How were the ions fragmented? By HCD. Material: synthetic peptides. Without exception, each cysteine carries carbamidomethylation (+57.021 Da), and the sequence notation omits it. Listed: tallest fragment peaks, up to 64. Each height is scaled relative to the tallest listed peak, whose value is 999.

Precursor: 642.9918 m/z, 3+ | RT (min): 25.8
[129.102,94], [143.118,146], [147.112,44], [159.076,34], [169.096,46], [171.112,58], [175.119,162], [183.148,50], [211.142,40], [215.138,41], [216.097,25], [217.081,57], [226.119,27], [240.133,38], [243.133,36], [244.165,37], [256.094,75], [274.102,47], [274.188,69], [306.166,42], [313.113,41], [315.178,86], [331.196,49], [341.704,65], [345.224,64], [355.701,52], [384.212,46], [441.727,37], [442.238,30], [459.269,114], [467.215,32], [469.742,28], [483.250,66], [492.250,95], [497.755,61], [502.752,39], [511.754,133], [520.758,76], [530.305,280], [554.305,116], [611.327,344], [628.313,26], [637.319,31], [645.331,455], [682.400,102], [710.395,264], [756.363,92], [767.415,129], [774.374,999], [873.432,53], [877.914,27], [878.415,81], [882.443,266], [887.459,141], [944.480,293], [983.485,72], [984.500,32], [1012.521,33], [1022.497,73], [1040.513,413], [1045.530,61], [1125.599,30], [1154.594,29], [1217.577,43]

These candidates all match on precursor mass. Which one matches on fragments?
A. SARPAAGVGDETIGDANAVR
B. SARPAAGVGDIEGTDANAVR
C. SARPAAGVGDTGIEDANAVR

Candidate C. Number of matched b and y ions: 19 for A, 19 for B and 26 for C.

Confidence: very high, 99%
Ions assigned: y7 at 774.374; y6 at 645.331; b12 at 1040.513; b7 at 611.327; y9 at 944.480; y5 at 530.305; b10 at 882.443; b8 at 710.395; y1 at 175.119; int(GI-CO) at 143.118; y8 at 887.459; b12-H2O(2+) at 511.754; b9 at 767.415; b6 at 554.305; y4 at 459.269; a8 at 682.400; b11(2+) at 492.250; y7-H2O at 756.363; b3 at 315.178; b12(2+) at 520.758; int(GDT-H2O) at 256.094; b12-H2O at 1022.497; b11 at 983.485; y2 at 274.188; y3 at 345.224; y10 at 1045.530; int(GI) at 171.112; int(DT) at 217.081; b8(2+) at 355.701; int(GDT) at 274.102; b9(2+) at 384.212; int(PA) at 169.096; y12 at 1217.577; b7(2+) at 306.166; int(IE-CO) at 215.138; int(PAA) at 240.133; b10(2+) at 441.727; int(IE) at 243.133; b2 at 159.076; a12 at 1012.521; precursor-NH3(3+) at 637.319; y4-NH3 at 442.238